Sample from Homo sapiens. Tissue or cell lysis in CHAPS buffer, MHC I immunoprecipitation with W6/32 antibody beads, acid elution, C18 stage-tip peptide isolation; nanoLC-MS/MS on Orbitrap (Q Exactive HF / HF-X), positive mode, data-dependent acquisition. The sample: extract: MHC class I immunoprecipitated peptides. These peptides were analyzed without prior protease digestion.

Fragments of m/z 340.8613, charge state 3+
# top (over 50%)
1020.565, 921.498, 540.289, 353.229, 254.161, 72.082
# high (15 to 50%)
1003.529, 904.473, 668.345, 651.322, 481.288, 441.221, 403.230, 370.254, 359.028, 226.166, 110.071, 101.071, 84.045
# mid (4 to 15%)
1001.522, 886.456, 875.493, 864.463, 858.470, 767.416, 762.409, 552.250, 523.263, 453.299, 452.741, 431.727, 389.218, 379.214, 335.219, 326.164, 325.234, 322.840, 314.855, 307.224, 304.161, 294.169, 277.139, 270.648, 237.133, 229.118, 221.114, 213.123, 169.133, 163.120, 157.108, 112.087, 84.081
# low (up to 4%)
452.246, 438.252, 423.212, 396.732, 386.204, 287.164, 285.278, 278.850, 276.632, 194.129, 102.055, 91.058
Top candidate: RPVQHREV (confidence 99%)
Mods: none | Chemical formula: C43H73N17O12 | Theoretical neutral mass: 1019.5625 Da | Precursor error: -0.4 ppm | Intensity explained: 62% | Bonds covered: 6 of 7 | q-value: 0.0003 | Protein match: Macrophage-capping protein (CAPG, P40121) | Species: Homo sapiens | Observed mass: 1019.562 Da
Annotation:
72.082 → V immonium
84.045 → E-H2O immonium
101.071 → Q immonium
102.055 → E immonium
110.071 → H immonium
112.087 → R-NH3 immonium
226.166 → a2
229.118 → y2-H2O
237.133 → b2-NH3
254.161 → b2
270.648 → y4^2
294.169 → internal HR
325.234 → a3
326.164 → y5-NH3^2
335.219 → b3-H2O
353.229 → b3
379.214 → b6-NH3^2
386.204 → y3-NH3
403.230 → y3
423.212 → internal HRE
452.246 → b7^2
481.288 → b4
523.263 → y4-NH3
540.289 → y4
651.322 → y5-NH3
668.345 → y5
767.416 → y6
864.463 → y7
886.456 → b7-NH3
1020.565 → parent